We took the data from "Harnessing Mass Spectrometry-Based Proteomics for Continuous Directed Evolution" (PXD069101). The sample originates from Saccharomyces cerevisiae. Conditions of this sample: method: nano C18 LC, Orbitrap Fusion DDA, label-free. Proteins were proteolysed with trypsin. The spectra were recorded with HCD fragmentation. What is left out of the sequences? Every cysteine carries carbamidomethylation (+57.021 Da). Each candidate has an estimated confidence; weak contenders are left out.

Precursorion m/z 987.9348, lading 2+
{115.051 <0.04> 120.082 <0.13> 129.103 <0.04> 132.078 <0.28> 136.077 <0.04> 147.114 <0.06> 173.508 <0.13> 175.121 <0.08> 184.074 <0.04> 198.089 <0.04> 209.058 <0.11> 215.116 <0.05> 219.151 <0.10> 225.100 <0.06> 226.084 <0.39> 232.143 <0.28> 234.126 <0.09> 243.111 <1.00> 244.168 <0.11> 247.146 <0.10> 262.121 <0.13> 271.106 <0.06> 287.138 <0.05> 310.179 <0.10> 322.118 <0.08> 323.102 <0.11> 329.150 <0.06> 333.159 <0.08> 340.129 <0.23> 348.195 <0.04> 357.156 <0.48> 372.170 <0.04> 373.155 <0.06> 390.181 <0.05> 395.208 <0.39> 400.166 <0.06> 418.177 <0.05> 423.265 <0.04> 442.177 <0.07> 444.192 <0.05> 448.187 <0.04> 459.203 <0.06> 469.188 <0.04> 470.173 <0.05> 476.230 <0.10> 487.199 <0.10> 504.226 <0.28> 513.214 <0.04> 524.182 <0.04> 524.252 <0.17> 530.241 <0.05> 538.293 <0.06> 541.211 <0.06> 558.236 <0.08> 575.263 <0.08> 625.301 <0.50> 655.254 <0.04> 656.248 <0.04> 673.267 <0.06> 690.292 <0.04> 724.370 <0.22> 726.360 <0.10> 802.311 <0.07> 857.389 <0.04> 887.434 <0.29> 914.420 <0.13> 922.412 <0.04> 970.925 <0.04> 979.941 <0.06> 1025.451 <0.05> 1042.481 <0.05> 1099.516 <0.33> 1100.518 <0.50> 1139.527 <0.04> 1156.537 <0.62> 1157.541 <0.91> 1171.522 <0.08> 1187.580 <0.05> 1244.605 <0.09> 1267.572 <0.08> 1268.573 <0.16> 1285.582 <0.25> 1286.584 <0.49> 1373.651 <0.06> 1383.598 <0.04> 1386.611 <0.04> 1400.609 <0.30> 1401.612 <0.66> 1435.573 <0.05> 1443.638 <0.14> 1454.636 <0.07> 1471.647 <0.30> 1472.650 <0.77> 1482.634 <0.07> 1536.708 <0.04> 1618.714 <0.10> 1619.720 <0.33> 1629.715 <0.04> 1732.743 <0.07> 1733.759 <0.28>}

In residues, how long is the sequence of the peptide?
It contains 17 residues.

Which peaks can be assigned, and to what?
  120.082 Imm-F
  136.077 Imm-Y
  175.121 y1
  215.116 a2
  225.100 b2-H2O
  226.084 b2-NH3
  232.143 y2
  234.126 int NF-CO
  243.111 b2
  262.121 int NF
  333.159 int NFA
  340.129 b3-NH3
  357.156 b3
  390.181 int QNF
  395.208 y3
  448.187 int NFAD
  476.230 a4
  487.199 b4-NH3
  504.226 b4
  524.252 y4
  558.236 b5-NH3
  575.263 b5
  625.301 y5
  673.267 b6-NH3
  690.292 b6
  724.370 y6
  802.311 b7-NH3
  887.434 y7
  1099.516 y9
  1156.537 y10
  1267.572 y11-H2O
  1285.582 y11
  1400.609 y12
  1471.647 y13
  1618.714 y14

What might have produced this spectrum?
NQNFADEGPDYVTEYGR - 99%

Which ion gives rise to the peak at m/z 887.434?
The signal at m/z 887.434 is annotated y7: the last 7 residues (YVTEYGR), charge 1+.